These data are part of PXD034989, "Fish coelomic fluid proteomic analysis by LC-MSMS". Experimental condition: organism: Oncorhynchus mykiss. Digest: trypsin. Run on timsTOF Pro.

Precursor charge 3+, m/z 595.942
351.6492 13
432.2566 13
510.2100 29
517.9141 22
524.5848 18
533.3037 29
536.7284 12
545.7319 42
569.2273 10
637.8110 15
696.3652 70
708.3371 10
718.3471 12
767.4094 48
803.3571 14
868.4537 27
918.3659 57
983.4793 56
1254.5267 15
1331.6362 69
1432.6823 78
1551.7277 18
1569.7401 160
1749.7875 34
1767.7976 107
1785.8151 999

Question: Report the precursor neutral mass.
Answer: 1784.804 Da, found by subtracting 1.00728 from the m/z and multiplying the difference by 3.

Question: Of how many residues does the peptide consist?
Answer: Number of residues: 17.

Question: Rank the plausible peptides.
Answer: SEHTGGPHDTAYTGTVR
Match probability: 0.99

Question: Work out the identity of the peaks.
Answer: y4+ = 432.2566 | b10++ = 510.2100 | y5+ = 533.3037 | b11-H2O++ = 536.7284 | b11++ = 545.7319 | b6+ = 569.2273 | y12++ = 637.8110 | y6+ = 696.3652 | y14-NH3++ = 708.3371 | y7+ = 767.4094 | y8+ = 868.4537 | b9+ = 918.3659 | y9+ = 983.4793 | y13+ = 1331.6362 | y14+ = 1432.6823 | y15-H2O+ = 1551.7277 | y15+ = 1569.7401 | precursor+ = 1785.8151

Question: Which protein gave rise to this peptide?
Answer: Versican core protein (vcanb, A0A8K9X144, Oncorhynchus mykiss), residues 423 to 439.